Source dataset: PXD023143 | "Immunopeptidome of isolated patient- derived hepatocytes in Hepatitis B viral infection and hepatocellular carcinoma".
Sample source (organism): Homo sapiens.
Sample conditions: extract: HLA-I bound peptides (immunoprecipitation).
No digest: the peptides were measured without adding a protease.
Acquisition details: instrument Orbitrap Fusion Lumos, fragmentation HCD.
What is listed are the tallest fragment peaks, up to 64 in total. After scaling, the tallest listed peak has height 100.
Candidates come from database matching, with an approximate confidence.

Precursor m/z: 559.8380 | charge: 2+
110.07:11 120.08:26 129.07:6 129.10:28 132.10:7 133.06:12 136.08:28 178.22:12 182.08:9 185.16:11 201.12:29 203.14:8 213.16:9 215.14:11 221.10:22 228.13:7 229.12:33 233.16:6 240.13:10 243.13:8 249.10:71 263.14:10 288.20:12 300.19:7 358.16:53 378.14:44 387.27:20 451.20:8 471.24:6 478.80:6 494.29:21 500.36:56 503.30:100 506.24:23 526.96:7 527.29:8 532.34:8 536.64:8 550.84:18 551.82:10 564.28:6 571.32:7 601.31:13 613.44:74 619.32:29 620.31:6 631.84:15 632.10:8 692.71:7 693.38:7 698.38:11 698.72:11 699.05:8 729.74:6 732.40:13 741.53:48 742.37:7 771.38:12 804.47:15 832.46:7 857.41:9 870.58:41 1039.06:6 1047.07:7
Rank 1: [Gln->pyro-Glu]-QHEKLIVRI - very high, 99%
PTMs: cyclisation to pyroglutamate on the N-terminus | Calculated mass: 1117.6608 Da
Fragment assignments: 110.07 = imm. H | 132.10 = y(1) | 185.16 = internal IV-CO | 213.16 = internal IV | 221.10 = a(2) | 249.10 = b(2) | 288.20 = y(2) | 378.14 = b(3) | 387.27 = y(3) | 494.29 = b(8)++ | 500.36 = y(4) | 506.24 = b(4) | 550.84 = p-H2O++ | 601.31 = b(5)-H2O | 613.44 = y(5) | 619.32 = b(5) | 732.40 = b(6) | 741.53 = y(6) | 870.58 = y(7)